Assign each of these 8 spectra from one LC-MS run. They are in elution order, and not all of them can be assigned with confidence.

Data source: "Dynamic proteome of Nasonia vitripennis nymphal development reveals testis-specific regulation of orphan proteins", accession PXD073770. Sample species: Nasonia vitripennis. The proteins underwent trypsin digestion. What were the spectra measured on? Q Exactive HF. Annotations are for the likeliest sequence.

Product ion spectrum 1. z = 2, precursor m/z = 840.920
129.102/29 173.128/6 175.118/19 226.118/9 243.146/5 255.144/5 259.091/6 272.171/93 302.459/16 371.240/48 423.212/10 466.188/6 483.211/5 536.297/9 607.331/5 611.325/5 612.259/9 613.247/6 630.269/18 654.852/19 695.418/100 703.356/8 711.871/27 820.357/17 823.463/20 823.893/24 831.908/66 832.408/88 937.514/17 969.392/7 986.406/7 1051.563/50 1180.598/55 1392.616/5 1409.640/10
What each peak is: y1 = 175.118, QP internal = 226.118, NK internal = 243.146, y2-17 = 255.144, b2 = 259.091, y2 = 272.171, y3 = 371.240, b4-18 = 483.211, b5-18 = 612.259, b5-17 = 613.247, b5 = 630.269, y11^2+ = 654.852, y6 = 695.418, y12-17^2+ = 703.356, y12^2+ = 711.871, y7 = 823.463, parent-18^2+ = 831.908, parent-17^2+ = 832.408, y8 = 937.514, b8-17 = 969.392, b8 = 986.406, y9 = 1051.563, y10 = 1180.598, b12-17 = 1392.616, b12 = 1409.640
Proposed peptides:
  EENKENNQPNIVPR (prob. 0.99)
PTMs: none; Matched intensity: 85%; Bonds covered: 10 of 13; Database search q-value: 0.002; From protein: Peptidoglycan-recognition protein (100117452, A0A7M6UDC7); Precursor neutral mass: 1679.825 Da; Specificity: one end was not made by the enzyme; Order taken from the database: P9-I11

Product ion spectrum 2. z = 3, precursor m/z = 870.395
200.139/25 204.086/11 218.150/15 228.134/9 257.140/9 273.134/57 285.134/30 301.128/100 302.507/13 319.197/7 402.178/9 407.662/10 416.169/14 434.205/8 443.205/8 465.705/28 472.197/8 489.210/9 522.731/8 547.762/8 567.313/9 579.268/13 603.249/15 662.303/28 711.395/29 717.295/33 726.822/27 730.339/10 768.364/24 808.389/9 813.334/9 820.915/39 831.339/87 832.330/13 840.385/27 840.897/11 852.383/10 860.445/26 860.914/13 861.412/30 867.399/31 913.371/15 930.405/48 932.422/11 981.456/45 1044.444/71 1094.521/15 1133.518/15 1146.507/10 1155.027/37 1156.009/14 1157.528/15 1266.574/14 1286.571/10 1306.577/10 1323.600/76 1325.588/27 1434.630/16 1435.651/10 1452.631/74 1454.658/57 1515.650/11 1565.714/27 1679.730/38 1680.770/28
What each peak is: y2-18 = 200.139, y2 = 218.150, NI internal = 228.134, a2 = 273.134, b2 = 301.128, y3 = 319.197, b3 = 402.178, b7-17^2+ = 407.662, b7^2+ = 416.169, y7^2+ = 434.205, b8^2+ = 465.705, b4 = 489.210, b9^2+ = 522.731, y9^2+ = 547.762, y5 = 567.313, b10^2+ = 579.268, b5 = 603.249, y12^2+ = 662.303, b6 = 717.295, y13^2+ = 726.822, y6 = 730.339, b7-18 = 813.334, b7 = 831.339, y15^2+ = 840.385, y7 = 867.399, b8-17 = 913.371, b8 = 930.405, y8 = 981.456, b9 = 1044.444, y9 = 1094.521, y21-17^2+ = 1146.507, y21^2+ = 1155.027, b10 = 1157.528, y11 = 1266.574, b11 = 1286.571, y12-17 = 1306.577, y12 = 1323.600, b12-18 = 1325.588, y13-18 = 1434.630, y13 = 1452.631, b14 = 1515.650, y14 = 1565.714
Proposed peptides:
  HYTSNNNVNIEGGDINHM[Dioxidation]TFTAK (prob. 0.90)
PTMs: dioxidation on M18; Matched intensity: 71%; Bonds covered: 18 of 22; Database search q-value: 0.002; From protein: Apolipophorins (100120378, A0A7M7G5E8); Precursor neutral mass: 2608.163 Da; Order taken from the database: H1-Y2, G13-D14, T19-F20, A22-K23

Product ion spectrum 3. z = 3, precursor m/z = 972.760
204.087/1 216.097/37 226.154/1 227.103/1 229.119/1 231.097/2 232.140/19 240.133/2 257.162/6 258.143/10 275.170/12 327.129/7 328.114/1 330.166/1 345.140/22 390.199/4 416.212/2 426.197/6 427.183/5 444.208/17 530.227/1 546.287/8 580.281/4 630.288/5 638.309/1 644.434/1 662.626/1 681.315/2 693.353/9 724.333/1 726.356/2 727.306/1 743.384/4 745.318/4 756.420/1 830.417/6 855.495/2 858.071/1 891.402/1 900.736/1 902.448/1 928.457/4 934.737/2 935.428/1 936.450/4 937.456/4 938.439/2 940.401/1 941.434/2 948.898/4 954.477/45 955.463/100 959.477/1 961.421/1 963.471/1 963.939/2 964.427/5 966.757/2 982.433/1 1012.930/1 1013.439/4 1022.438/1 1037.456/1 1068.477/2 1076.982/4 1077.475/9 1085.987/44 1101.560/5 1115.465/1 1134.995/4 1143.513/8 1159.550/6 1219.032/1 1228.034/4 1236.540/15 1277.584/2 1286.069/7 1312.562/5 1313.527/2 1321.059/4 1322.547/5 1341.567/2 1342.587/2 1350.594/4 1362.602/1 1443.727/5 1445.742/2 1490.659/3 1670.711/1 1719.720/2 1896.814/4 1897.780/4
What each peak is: b2 = 216.097, PK internal = 226.154, PE internal = 227.103, EV internal = 229.119, TE internal = 231.097, y2-18 = 257.162, y2-17 = 258.143, y2 = 275.170, b3-18 = 327.129, b3-17 = 328.114, TEV internal = 330.166, b3 = 345.140, y3 = 390.199, a4 = 416.212, b4-18 = 426.197, b4-17 = 427.183, b4 = 444.208, EVWD internal = 530.227, y5 = 546.287, y10^2+ = 580.281, b5 = 630.288, y12^2+ = 681.315, y6 = 693.353, b6-18 = 727.306, b6 = 745.318, y7 = 830.417, y23^3+ = 900.736, y8-17 = 941.434, y17-18^2+ = 963.939, y17-17^2+ = 964.427, parent-17^3+ = 966.757, y18^2+ = 1037.456, b9 = 1068.477, y19-18^2+ = 1076.982, y19-17^2+ = 1077.475, y19^2+ = 1085.987, y20-17^2+ = 1134.995, y20^2+ = 1143.513, y10 = 1159.550, y21-17^2+ = 1228.034, y21^2+ = 1236.540, y22-17^2+ = 1277.584, y22^2+ = 1286.069, b23-17^2+ = 1312.562, b23^2+ = 1321.059, y23-18^2+ = 1341.567, y23^2+ = 1350.594, y13 = 1490.659, y15 = 1719.720
Proposed peptides:
  NTEVWDPEPKNDESDSNQHFGVDQK as its M+1 isotope (prob. 0.99)
PTMs: none; Matched intensity: 56%; Bonds covered: 16 of 24; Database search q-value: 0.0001; Precursor neutral mass: 2915.258 Da (M+1 peak); Order taken from the database: N1-T2, E8-P9, N11-D12, S14-D15, S16-Q18, G21-V22, Q24-K25

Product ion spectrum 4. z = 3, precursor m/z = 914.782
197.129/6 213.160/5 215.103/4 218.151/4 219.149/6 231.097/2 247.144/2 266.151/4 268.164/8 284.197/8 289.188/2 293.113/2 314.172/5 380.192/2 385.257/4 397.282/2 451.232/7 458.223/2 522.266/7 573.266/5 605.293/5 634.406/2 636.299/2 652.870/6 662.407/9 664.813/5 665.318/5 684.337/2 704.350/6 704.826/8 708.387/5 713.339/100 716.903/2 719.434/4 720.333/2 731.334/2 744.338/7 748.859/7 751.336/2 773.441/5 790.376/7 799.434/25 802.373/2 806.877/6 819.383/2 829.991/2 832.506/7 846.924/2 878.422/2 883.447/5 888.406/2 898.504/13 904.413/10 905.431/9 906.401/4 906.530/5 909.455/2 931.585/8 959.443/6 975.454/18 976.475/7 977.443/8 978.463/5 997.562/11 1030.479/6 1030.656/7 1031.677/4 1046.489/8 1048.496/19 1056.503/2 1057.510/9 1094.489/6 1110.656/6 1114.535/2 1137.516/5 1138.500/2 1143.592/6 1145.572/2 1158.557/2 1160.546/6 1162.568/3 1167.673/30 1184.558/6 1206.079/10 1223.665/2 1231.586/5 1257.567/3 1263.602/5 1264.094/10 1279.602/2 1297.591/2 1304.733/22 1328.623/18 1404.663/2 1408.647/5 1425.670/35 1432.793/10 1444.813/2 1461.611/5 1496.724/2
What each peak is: PV internal = 197.129, y2 = 218.151, a2 = 219.149, b2 = 247.144, APP internal = 266.151, APV internal = 268.164, y3 = 289.188, PPAN internal = 380.192, PPANA internal = 451.232, PPANAA internal = 522.266, y6 = 605.293, y14^2+ = 664.813, y14^2+ iso1 = 665.318, b7 = 704.350, y15-17^2+ = 704.826, y15^2+ = 713.339, y16^2+ = 748.859, y8 = 790.376, b8 = 819.383, y18^2+ = 846.924, b9-18 = 888.406, y9 = 904.413, y20-17^2+ = 909.455, b10-18 = 959.443, y10 = 975.454, b10 = 977.443, b11-18 = 1030.479, y11 = 1046.489, b11 = 1048.496, y12 = 1160.546, y13 = 1231.586, y14 = 1328.623, y15-17 = 1408.647, y15 = 1425.670, y16 = 1496.724
Proposed peptides:
  FVSDALADSAAPVAPPANAANANSNDAAK as its M+2 isotope (prob. 0.99)
PTMs: none; Matched intensity: 48%; Bonds covered: 17 of 28; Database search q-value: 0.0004; Precursor neutral mass: 2741.324 Da (M+2 peak); Order taken from the database: F1-V2, S3-A7, S9-A10, P12-V13, A22-N23, S24-D26, A28-K29

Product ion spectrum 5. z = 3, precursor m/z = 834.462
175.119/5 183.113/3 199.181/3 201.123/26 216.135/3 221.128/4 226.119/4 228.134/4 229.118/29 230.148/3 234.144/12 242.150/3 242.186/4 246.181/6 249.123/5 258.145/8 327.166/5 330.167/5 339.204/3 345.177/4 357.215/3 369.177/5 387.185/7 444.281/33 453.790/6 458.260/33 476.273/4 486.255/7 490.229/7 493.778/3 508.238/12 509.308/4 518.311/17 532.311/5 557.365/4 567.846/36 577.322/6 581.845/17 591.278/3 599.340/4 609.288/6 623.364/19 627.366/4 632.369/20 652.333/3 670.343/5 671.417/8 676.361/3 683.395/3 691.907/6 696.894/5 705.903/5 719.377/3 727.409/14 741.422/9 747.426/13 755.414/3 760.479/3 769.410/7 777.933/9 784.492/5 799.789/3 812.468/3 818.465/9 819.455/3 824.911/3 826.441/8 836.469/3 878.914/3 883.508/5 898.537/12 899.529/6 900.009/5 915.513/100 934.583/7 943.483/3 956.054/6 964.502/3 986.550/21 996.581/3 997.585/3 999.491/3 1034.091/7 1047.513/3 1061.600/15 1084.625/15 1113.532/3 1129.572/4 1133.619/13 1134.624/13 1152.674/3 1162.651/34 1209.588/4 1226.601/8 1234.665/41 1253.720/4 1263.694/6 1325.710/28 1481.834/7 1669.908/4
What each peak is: none
Proposed peptides: no peptide assigned
Precursor neutral mass: 2500.364 Da

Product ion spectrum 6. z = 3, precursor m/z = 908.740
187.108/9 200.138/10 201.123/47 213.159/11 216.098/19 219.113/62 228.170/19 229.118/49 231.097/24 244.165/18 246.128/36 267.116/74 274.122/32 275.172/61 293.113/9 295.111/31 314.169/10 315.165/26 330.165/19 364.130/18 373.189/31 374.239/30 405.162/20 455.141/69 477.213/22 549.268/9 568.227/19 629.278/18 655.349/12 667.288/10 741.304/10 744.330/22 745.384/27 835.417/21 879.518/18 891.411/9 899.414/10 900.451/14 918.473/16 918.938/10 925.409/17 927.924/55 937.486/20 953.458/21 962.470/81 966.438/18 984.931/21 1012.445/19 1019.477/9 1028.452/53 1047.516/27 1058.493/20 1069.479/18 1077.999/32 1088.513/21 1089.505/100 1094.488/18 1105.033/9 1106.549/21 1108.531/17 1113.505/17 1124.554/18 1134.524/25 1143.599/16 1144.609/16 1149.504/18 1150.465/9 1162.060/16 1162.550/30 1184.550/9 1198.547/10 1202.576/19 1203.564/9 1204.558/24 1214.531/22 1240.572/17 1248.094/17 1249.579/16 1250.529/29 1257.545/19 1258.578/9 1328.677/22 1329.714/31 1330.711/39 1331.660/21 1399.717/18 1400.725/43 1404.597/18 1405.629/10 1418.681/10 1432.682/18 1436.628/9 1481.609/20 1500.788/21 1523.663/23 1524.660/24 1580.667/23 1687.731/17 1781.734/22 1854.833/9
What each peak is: a2 = 267.116, y2 = 275.172, b2 = 295.111, C[Carbamidomethyl]LV internal = 373.189, y3 = 374.239, MC[Carbamidomethyl]L internal = 405.162, b3 = 455.141, b4 = 568.227, b5 = 667.288, b16^2+ = 899.414, y7 = 925.409, y16^2+ = 927.924, y17^2+ = 984.931, y8 = 1012.445, y18^2+ = 1028.452, y19-17^2+ = 1069.479, y19^2+ = 1077.999, y20^2+ = 1134.524, y9 = 1149.504, y21^2+ = 1214.531, y10 = 1250.529, y12 = 1436.628, y13 = 1523.663, y13 iso1 = 1524.660, y16 = 1854.833
Proposed peptides:
  YMC[Carbamidomethyl]LVSNPAYSSVTHSC[Carbamidomethyl]FEDVKQ as its M+2 isotope (prob. 0.99)
PTMs: carbamidomethylation on C3 and carbamidomethylation on C17; Matched intensity: 31%; Bonds covered: 14 of 22; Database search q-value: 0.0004; From protein: Uncharacterized protein (A0A7M7G218); Precursor neutral mass: 2723.198 Da (M+2 peak); Order taken from the database: Y1-M2, P8-Y10, S12-V13, C17-D20, K22-Q23

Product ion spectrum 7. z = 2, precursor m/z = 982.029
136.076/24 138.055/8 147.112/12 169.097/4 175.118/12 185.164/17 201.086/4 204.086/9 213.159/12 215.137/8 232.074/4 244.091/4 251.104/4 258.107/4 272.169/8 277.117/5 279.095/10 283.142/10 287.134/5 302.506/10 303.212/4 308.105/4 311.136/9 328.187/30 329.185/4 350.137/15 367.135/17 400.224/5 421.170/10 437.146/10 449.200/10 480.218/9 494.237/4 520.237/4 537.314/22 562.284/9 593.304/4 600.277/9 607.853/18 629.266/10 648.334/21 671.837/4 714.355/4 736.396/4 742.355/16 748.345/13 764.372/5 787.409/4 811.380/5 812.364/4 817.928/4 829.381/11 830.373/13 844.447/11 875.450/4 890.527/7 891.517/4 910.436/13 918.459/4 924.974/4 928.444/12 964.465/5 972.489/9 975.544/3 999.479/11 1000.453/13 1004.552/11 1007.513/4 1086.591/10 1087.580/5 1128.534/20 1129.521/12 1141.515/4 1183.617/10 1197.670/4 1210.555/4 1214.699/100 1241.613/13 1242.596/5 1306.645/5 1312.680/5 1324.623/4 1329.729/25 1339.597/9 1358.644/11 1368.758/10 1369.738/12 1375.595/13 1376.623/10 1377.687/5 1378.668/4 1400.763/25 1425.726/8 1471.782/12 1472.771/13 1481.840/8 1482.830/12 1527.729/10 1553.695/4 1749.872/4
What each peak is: immonium Y = 136.076, y1 = 147.112, a2 = 185.164, b2 = 213.159, AAD internal = 258.107, y2 = 303.212, b3 = 328.187, DYAA internal = 421.170, VDYA internal = 449.200, b5 = 562.284, y11^2+ = 607.853, y14^2+ = 736.396, b7 = 748.345, y15^2+ = 817.928, y16^2+ = 875.450, y8 = 890.527, y17^2+ = 924.974, y9 = 1004.552, y11-17 = 1197.670, y11 = 1214.699, y12-17 = 1312.680, y12 = 1329.729, y13 = 1400.763, y14 = 1471.782, y16 = 1749.872
Proposed peptides:
  IVDYAADPLNGFNAVVRK as its M+1 isotope (prob. 0.99)
PTMs: none; Matched intensity: 37%; Bonds covered: 11 of 17; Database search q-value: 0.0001; From protein: Uncharacterized protein (100122638, A0A7M7QGX3); Precursor neutral mass: 1962.043 Da (M+1 peak); Order taken from the database: P8-L9, G11-V16

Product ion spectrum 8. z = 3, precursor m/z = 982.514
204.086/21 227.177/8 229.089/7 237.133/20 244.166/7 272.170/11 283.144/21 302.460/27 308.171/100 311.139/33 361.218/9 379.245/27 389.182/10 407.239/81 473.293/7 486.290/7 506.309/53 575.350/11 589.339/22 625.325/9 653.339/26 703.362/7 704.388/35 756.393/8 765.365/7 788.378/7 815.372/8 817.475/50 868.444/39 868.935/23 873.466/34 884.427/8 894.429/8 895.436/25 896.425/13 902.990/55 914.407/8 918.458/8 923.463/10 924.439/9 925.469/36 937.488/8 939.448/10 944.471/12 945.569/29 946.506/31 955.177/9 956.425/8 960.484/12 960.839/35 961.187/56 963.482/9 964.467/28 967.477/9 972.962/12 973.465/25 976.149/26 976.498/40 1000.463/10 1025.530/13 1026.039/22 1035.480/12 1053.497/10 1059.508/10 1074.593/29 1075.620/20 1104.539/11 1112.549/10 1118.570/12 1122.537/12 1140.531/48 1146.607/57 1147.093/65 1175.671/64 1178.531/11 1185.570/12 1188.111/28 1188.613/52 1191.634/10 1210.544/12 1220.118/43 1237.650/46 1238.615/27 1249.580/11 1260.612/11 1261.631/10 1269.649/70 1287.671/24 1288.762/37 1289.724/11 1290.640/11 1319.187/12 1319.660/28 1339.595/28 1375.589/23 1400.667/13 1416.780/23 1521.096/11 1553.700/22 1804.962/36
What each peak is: HV internal = 237.133, b3 = 308.171, y3 = 361.218, a4 = 379.245, PYQ internal = 389.182, b4 = 407.239, y8^2+ = 473.293, b5 = 506.309, y5 = 575.350, b6 = 653.339, y6 = 704.388, y7 = 817.475, b9 = 895.436, y15^2+ = 902.990, y25^3+ = 925.469, y16-18^2+ = 937.488, y8 = 945.569, y16^2+ = 946.506, parent-64^3+ = 960.839, b10-18 = 964.467, parent-17^3+ = 976.498, b19^2+ = 1000.463, y18^2+ = 1025.530, y18^2+ iso1 = 1026.039, b11 = 1053.497, b21-17^2+ = 1112.549, b12-18 = 1122.537, b12 = 1140.531, y21^2+ = 1146.607, y10 = 1175.671, b22^2+ = 1185.570, y22-64^2+ = 1188.111, y22-64^2+ iso1 = 1188.613, y22^2+ = 1220.118, y23-64^2+ = 1237.650, y23^2+ = 1269.649, y11 = 1288.762, y24^2+ = 1319.187, b14 = 1400.667, y12 = 1416.780, y15 = 1804.962
Proposed peptides:
  LGHVVM[Oxidation]GGQSASPYQQLTEKIETLSVR as its M+1 isotope (prob. 0.99)
PTMs: oxidation on M6; Matched intensity: 58%; Bonds covered: 17 of 26; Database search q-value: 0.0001; From protein: Eukaryotic translation initiation factor 3 subunit E (A0A7M7G5Q9); Precursor neutral mass: 2944.520 Da (M+1 peak); Order taken from the database: L1-G2, G7-Q9, S10-A11, P13-Y14, T18-E19, T23-L24, S25-R27